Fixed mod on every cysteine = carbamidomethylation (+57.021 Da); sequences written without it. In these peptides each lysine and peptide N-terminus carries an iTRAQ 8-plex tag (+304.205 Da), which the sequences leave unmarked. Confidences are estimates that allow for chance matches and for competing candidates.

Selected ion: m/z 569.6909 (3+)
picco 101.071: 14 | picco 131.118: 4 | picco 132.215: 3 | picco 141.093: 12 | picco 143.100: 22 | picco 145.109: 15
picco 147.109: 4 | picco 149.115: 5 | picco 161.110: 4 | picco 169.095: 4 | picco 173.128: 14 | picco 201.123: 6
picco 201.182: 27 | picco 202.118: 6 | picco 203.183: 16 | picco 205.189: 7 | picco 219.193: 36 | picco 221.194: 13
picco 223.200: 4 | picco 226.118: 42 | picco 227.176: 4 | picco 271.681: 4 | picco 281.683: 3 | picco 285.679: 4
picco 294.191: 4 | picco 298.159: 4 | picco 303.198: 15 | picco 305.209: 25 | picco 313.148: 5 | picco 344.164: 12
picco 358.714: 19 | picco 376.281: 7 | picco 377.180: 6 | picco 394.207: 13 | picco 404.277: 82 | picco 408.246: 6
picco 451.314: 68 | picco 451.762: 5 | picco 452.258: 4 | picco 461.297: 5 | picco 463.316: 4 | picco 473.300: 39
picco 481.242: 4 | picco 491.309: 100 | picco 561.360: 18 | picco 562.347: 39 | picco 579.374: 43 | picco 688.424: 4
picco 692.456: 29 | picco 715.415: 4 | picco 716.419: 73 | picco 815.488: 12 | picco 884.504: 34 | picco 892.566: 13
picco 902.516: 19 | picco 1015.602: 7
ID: VSPQVSLLQK (very high, 99%)
Modified residues: only the fixed ones | Theoretical neutral mass: 1706.0552 Da | Explained intensity: 70% | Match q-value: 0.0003 | Measured neutral mass: 1706.051 Da | Order not fixed by the main ion series: P3-Q4
Marked peaks: 101.07 is immonium Q; 173.13 is internal SL-CO; 201.12 is internal SL; 226.12 is internal PQ; 227.18 is internal LL; 305.21 is tag ion; 313.15 is internal SPQ; 376.28 is a1; 404.28 is b1; 451.31 is y1; 463.32 is a2; 473.30 is b2-H2O; 491.31 is b2; 561.36 is y2-H2O; 562.35 is y2-NH3; 579.37 is y2; 688.42 is a4; 692.46 is y3; 716.42 is b4; 815.49 is b5; 884.50 is b6-H2O; 892.57 is y5; 902.52 is b6; 1015.60 is b7

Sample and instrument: The proteins were cleaved with trypsin. The experiment used Q Exactive as its mass spectrometer.